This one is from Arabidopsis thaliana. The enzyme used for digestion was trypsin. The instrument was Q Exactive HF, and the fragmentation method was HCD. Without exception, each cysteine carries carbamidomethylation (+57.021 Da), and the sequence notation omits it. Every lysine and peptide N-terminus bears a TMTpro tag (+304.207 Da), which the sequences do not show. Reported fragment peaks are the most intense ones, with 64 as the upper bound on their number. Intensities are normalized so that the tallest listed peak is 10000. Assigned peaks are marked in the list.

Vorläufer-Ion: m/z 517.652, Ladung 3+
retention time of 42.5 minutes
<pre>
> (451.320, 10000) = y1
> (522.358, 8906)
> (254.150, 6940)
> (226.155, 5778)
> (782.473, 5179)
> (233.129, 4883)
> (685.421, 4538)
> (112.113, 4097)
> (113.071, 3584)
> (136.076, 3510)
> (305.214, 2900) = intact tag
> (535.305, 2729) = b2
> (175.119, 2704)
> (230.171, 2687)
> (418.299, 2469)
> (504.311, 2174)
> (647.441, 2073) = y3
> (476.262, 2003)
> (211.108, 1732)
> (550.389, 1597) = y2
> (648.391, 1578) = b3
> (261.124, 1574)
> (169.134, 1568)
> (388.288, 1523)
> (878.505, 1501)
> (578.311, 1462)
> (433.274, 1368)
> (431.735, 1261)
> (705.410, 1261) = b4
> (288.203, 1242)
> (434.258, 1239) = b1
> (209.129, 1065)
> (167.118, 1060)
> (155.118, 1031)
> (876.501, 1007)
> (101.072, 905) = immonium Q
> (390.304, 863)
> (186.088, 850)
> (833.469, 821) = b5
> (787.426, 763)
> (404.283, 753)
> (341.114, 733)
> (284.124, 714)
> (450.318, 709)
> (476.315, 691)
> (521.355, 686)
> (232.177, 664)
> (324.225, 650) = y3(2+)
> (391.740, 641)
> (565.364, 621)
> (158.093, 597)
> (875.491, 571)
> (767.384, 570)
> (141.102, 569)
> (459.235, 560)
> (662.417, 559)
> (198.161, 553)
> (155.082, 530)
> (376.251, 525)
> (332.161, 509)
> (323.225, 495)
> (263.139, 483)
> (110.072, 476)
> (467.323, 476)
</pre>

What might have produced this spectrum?
ETLGQAPVK
Chance of being right: 99%
Likely co-fragmented peptide: AGAPADYQPGFR (3+), giving y1 175.119, b2 433.274, y4 476.262, b3 504.311, y6 767.384, b6 787.426